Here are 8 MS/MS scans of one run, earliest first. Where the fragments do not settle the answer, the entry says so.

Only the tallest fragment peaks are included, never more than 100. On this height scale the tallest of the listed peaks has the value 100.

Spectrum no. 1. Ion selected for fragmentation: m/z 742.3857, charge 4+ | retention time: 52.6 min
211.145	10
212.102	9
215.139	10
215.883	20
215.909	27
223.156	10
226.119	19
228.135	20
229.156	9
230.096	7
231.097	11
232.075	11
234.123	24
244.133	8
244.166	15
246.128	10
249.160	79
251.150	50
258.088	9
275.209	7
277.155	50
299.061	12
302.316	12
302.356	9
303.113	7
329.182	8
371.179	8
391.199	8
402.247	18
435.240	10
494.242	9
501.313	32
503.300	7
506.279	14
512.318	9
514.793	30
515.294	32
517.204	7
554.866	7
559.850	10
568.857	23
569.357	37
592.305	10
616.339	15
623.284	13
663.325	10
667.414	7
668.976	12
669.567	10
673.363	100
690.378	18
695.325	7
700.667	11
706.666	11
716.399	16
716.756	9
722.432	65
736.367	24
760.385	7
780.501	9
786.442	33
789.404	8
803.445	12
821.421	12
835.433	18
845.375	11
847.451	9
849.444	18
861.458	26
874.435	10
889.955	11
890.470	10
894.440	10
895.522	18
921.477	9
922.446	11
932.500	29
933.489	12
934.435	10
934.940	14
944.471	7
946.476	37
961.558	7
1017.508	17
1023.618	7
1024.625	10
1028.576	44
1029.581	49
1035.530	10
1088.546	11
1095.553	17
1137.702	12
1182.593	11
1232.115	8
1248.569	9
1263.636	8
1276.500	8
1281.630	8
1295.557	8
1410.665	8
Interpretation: IYINPVEHLVYTINNSYAGNALAC[+57.0215]KK isolated at M+1, 0.75 or IYIN[+0.9840]PVEHLVYTINNSYAGNALAC[+57.0215]KK, 0.10
A deamidated peptide is hard to tell from a heavier isotope of the unmodified one.
Fragment annotation (top candidate):
249.160,a2
275.209,y2
277.155,b2
329.182,TIN internal
391.199,YIN internal
435.240,y3
506.279,y4
673.363,y6-NH3
821.421,y22+++
861.458,y8
894.440,y16++
932.500,y9
1017.508,b17++
1095.553,y10
1182.593,y11
1410.665,y13

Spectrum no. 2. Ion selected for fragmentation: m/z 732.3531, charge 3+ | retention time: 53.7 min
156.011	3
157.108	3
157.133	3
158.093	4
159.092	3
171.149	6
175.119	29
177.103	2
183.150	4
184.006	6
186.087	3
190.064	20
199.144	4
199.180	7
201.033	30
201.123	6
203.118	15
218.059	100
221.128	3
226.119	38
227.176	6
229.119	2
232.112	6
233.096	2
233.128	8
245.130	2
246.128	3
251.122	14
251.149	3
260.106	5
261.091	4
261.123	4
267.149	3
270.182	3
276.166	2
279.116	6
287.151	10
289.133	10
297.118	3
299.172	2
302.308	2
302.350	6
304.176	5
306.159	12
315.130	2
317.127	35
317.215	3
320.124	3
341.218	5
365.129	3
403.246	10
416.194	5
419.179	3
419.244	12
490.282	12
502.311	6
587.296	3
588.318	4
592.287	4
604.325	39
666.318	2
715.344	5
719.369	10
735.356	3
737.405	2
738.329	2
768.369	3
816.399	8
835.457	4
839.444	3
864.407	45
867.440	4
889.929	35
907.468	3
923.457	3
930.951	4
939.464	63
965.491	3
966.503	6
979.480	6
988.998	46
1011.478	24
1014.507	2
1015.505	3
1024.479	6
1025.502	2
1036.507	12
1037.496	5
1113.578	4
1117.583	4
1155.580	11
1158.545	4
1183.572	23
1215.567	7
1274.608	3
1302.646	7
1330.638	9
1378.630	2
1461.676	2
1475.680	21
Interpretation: GC[+57.0215]VVFRPYGFFMENAIMR isolated at M+1, 0.99
PTMs: carbamidomethylation on C2
Fragment annotation:
157.108,y1-H2O
158.093,y1-NH3
171.149,VV-CO internal
175.119,y1
186.087,NA internal
190.064,a2
199.144,VV internal
218.059,b2
232.112,C[+57.0215]V-CO internal
233.096,ME-CO internal
233.128,PY-CO internal
245.130,IM internal
251.122,FM-CO internal
260.106,C[+57.0215]V internal
261.091,ME internal
261.123,PY internal
279.116,FM internal
289.133,a3
297.118,ENA-H2O internal
299.172,NAI internal
304.176,FR internal
306.159,y2
315.130,ENA internal
317.127,b3
403.246,VFR internal
416.194,b4
419.244,y3
490.282,y4
502.311,VVFR internal
587.296,y5-NH3
592.287,b10++
604.325,y5
719.369,b6
816.399,y13++
864.407,y7
889.929,y14++
930.951,y15-NH3++
939.464,y15++
979.480,b8
988.998,y16++
1011.478,y8
1036.507,b9
1155.580,a10
1158.545,y9
1183.572,b10
1215.567,y10
1302.646,a11
1330.638,b11
1378.630,y11
1461.676,b12
1475.680,y12

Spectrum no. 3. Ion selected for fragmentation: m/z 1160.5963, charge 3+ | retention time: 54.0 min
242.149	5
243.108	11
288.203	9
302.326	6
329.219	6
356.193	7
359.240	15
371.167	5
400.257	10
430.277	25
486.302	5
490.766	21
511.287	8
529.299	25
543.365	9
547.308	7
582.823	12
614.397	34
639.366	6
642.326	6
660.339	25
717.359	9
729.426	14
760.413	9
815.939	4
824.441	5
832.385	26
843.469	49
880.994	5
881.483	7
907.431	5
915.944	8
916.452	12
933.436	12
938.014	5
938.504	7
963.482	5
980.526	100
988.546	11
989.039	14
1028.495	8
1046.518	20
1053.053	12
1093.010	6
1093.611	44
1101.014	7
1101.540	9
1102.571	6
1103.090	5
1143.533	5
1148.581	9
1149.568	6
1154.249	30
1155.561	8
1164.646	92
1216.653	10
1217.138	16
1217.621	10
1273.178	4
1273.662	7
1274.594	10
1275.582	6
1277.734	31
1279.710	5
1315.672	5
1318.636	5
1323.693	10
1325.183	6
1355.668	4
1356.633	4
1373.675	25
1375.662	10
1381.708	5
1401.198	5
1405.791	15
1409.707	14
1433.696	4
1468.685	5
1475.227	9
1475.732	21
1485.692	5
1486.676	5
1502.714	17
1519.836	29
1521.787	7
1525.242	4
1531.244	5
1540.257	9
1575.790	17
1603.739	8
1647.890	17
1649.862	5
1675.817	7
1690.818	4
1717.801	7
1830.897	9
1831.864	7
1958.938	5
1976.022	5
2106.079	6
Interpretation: KSLAEMGDTLNNVETNLQNQIAIHNDAIAALR isolated at M+2, 0.45 or KSLAEMGDTLNNVETNLQNQIAIHNDALAALR isolated at M+2, 0.45 or KSLAEMGDTLNNVETN[+0.9840]LQNQIAIHNDAIAALR isolated at M+1, 0.10
Fragment annotation (top candidate):
242.149,LQ internal
243.108,QN internal
288.203,y2
329.219,b3
356.193,NLQ internal
359.240,y3
371.167,QNQ internal
400.257,b4
430.277,y4
490.766,y9++
511.287,b5-H2O
529.299,b5
543.365,y5
547.308,y10++
582.823,y11++
614.397,y6
639.366,y12++
642.326,b6-H2O
660.339,b6
717.359,b7
729.426,y7
760.413,y14++
815.939,y15-NH3++
824.441,y15++
832.385,b8
843.469,y8
880.994,y16++
907.431,b17-NH3++
915.944,b17++
916.452,b17++ M+1
933.436,b9
938.014,y17++
980.526,y9
988.546,y18++
1028.495,b10-H2O
1046.518,b10
1053.053,y19++
1093.611,y10
1101.014,b20++
1143.533,b11-NH3
1148.581,b21-H2O++
1154.249,prec-NH3+++
1164.646,y11
1216.653,y22++
1273.178,y23++
1274.594,b12
1277.734,y12
1323.693,y24++
1355.668,b13-H2O
1356.633,b13-NH3
1373.675,b13
1401.198,y26-NH3++
1405.791,y13
1409.707,y26++
1475.227,y27++
1475.732,y27++ M+1
1485.692,b14-NH3
1502.714,b14
1519.836,y14
1531.244,y28-NH3++
1603.739,b15
1647.890,y15
1717.801,b16
1830.897,b17
1958.938,b18

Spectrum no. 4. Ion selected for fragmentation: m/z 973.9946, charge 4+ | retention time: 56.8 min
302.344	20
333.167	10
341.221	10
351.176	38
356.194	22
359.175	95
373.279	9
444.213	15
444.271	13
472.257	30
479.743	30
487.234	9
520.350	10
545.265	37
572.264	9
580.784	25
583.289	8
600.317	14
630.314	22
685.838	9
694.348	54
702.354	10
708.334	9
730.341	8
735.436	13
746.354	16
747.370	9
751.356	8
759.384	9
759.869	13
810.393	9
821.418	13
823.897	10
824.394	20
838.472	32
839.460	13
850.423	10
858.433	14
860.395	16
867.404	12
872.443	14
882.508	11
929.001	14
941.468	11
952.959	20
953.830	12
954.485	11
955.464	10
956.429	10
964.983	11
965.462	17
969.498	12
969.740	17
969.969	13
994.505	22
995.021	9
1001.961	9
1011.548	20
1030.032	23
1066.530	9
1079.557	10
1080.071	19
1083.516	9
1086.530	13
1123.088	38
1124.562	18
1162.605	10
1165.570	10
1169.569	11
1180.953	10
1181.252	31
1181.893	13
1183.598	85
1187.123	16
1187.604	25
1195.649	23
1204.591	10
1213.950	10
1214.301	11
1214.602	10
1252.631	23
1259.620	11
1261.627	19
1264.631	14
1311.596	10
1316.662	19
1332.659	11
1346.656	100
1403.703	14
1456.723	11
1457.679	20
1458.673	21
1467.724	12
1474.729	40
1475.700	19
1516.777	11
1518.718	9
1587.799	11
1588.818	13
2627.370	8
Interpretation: NHVGQTALHMAVQMQSVAMIQVLAAHEHSLLTPDGR isolated at M+2, 0.98
PTMs: none
Fragment annotation:
333.167,b3-H2O
351.176,b3
359.175,VQM internal
444.213,y4
472.257,MIQV internal
479.743,b9++
487.234,VQMQ internal
545.265,y5
572.264,b11-NH3++
580.784,b11++
630.314,b12++
685.838,b13-NH3++
694.348,b13++
702.354,y13++
708.334,b7
751.356,b14-NH3++
759.384,b21+++
759.869,b14++
821.418,b8
823.897,b15++
824.394,b15++ M+1
867.404,b16++
872.443,y16++
929.001,y17++
941.468,b9-NH3
994.505,y18++
1030.032,y19++
1079.557,y20++
1123.088,y21++
1124.562,y10
1180.953,y33+++
1187.123,y22++
1213.950,y34+++
1252.631,y23++
1259.620,b12
1261.627,y11
1316.662,y24++
1332.659,y12
1403.703,y13
1516.777,y14
1518.718,b14

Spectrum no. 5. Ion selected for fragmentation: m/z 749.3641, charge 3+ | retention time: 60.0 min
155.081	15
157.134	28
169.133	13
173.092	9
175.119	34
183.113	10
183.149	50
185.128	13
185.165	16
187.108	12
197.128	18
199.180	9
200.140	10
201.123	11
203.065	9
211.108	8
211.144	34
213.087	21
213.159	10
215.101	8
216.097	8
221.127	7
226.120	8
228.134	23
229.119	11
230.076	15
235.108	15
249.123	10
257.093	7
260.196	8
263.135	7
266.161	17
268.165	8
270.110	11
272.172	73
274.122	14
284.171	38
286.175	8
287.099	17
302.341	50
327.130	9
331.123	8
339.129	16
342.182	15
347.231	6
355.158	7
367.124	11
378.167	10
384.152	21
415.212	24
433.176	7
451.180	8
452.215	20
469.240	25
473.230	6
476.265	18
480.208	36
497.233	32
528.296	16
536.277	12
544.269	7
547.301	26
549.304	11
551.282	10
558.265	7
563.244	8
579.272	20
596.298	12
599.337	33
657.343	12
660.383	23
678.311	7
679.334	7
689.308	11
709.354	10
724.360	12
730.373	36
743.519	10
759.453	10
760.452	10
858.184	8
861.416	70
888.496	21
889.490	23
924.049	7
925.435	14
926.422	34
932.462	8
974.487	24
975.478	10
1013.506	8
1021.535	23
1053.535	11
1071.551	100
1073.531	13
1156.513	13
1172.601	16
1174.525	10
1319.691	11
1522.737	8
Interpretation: GPDNIVQSDFTPLMMAIMHK isolated at M+1, 0.99
PTMs: none
Fragment annotation:
155.081,b2
266.161,y2-H2O
270.110,b3
284.171,y2
327.130,PDN internal
331.123,QSD internal
342.182,PLM internal
367.124,b4-NH3
384.152,b4
415.212,y3
451.180,SDFT internal
469.240,a5
480.208,b5-NH3
497.233,b5
528.296,y4
536.277,y9++
579.272,b6-NH3
596.298,b6
599.337,y5
657.343,PLMMAI internal
724.360,b7
730.373,y6
861.416,y7
926.422,b9
974.487,y8
1071.551,y9
1156.513,b11-H2O
1172.601,y10
1174.525,b11

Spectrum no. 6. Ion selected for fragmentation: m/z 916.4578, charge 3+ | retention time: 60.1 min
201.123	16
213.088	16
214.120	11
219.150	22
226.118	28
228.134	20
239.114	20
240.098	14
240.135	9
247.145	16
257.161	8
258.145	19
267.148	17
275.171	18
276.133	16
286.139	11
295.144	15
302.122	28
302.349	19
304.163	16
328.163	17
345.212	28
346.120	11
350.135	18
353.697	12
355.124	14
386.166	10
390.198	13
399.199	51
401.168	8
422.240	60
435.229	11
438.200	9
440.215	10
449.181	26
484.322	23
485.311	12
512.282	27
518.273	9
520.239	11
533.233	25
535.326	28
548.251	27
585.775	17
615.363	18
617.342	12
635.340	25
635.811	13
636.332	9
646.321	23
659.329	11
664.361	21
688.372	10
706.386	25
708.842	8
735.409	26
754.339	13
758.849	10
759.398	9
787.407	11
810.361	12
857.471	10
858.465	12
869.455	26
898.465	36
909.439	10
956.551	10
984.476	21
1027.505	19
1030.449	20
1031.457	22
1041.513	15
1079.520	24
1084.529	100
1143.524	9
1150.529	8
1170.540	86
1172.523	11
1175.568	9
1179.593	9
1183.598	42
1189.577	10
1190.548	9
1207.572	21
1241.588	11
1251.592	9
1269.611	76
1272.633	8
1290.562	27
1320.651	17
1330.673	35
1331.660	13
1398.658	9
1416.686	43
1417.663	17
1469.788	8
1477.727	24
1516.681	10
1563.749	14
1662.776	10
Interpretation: HTPSLVAYDGEVFFVGEYAEIFQK isolated at M+1, 0.99
PTMs: none
Fragment annotation:
201.123,SL internal
219.150,VF-CO internal
239.114,b2
247.145,VF internal
257.161,y2-H2O
258.145,y2-NH3
267.148,FF-CO internal
275.171,y2
276.133,FQ internal
286.139,TPS internal
295.144,FF internal
304.163,FVG internal
350.135,AYD internal
353.697,b7++
401.168,DGEV internal
422.240,y3
435.229,b8++
518.273,b5-H2O
535.326,y4
585.775,b11++
617.342,b6-H2O
664.361,y5
688.372,b7-H2O
706.386,b7
708.842,b13++
735.409,y6
869.455,b8
898.465,y7
984.476,b9
1027.505,y8
1084.529,y9
1170.540,b11
1183.598,y10
1251.592,b12-H2O
1269.611,b12
1330.673,y11
1398.658,b13-H2O
1416.686,b13
1477.727,y12
1563.749,b14

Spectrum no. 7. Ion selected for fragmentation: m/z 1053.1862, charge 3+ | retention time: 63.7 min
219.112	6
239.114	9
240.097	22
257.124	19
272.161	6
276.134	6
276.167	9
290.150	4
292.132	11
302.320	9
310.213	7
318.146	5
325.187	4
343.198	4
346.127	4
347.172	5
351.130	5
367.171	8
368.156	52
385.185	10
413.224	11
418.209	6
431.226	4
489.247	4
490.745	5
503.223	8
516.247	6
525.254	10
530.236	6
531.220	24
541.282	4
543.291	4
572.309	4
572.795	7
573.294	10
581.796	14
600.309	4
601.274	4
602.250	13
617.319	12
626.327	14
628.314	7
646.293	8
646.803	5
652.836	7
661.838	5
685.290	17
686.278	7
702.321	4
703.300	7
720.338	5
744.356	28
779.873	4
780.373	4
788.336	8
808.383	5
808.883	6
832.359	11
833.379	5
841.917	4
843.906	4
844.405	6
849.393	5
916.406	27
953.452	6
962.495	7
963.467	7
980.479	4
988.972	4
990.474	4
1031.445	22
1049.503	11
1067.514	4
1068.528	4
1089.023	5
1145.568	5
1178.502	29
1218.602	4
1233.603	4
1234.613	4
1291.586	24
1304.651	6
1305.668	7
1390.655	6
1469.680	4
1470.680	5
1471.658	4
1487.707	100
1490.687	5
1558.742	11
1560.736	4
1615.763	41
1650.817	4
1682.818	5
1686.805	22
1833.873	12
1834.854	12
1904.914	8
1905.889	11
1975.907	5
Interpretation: QQQYATFLSLAAFAGAPVLFDQC[+57.0215]SQHTR isolated at M+2, 0.99
PTMs: carbamidomethylation on C23
Fragment annotation:
219.112,AF internal
239.114,b2-H2O
240.097,b2-NH3
257.124,b2
272.161,SLA internal
276.134,FAG internal
276.167,y2
290.150,AAF internal
292.132,QY internal
310.213,PVL internal
325.187,GAPV internal
343.198,SLAA internal
347.172,AFAG internal
367.171,b3-H2O
368.156,b3-NH3
385.185,b3
413.224,y3
530.236,b4-H2O
531.220,b4-NH3
541.282,y4
572.309,PVLFD internal
601.274,b5-H2O
602.250,b5-NH3
628.314,y5
646.293,y10++
702.321,b6-H2O
703.300,b6-NH3
720.338,b6
744.356,y12++
779.873,y13++
780.373,y13++ M+1
788.336,y6
808.383,y14++
808.883,y14++ M+1
843.906,y15++
844.405,y15++ M+1
849.393,b7-H2O
916.406,y7
963.467,b8-NH3
980.479,b8
1031.445,y8
1049.503,b9-H2O
1067.514,b9
1178.502,y9
1218.602,y22++
1234.613,b11-NH3
1291.586,y10
1304.651,y24++
1305.668,b12-NH3
1390.655,y11
1469.680,y12-H2O
1470.680,y12-NH3
1487.707,y12
1558.742,y13
1615.763,y14
1650.817,b16-H2O
1686.805,y15
1833.873,y16
1904.914,y17

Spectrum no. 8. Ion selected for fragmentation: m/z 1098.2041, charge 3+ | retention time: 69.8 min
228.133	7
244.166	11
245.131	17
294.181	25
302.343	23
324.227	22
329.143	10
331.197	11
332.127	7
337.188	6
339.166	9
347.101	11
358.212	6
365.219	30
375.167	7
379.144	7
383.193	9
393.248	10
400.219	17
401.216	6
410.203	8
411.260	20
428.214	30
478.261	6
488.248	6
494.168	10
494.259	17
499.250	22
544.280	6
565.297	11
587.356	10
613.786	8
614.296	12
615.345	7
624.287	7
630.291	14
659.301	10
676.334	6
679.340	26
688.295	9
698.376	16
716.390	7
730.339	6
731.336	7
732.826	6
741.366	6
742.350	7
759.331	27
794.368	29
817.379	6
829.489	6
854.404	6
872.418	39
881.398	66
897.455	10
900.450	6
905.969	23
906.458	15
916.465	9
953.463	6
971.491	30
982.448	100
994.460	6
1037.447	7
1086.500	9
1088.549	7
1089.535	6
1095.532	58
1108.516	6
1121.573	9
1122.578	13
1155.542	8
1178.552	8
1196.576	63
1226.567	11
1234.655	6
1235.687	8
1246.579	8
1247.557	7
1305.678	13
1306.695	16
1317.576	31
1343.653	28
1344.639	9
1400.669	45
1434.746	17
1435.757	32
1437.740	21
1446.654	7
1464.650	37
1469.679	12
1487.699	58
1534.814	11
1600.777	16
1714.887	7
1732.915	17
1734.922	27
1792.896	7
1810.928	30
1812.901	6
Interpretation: AAEGVAMELVDC[+57.0215]AFP[+15.9949]LLSGFTLTSDNAEAFK isolated at M+2, 0.90
PTMs: carbamidomethylation on C12 and oxidation on P15
Fragment annotation:
228.133,GVA internal
294.181,y2
329.143,b4
332.127,AME internal
347.101,DC[+57.0215]A internal
365.219,y3
379.144,C[+57.0215]AF internal
400.219,a5
410.203,b5-H2O
428.214,b5
494.168,DC[+57.0215]AF internal
494.259,y4
499.250,b6
565.297,y5
630.291,b7
679.340,y6
731.336,a8
759.331,b8
794.368,y7
854.404,b9-H2O
872.418,b9
881.398,y8
971.491,b10
982.448,y9
1086.500,b11
1095.532,y10
1196.576,y11
1317.576,b13
1343.653,y12
1400.669,y13
1464.650,b14
1469.679,y14-H2O
1487.699,y14
1600.777,y15

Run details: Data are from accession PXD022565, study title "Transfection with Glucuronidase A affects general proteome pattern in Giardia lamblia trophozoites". The origin of the sample is Giardia duodenalis assemblage B. Trophozoite pellets lysed in 8 M urea, reduced, alkylated, acetone precipitated, trypsin digested; 500 ng injected in triplicate on EASY-nLC 1000 C18 60 min gradient, Q Exactive HF, top-15 data-dependent acquisition. Conditions of this sample: strain: WBC6; material: trophozoites; genotype: wild type (untransfected); medium: modified TYI-S-33. Protein digestion was performed with trypsin. Note that the data were acquired on Q Exactive HF with HCD fragmentation.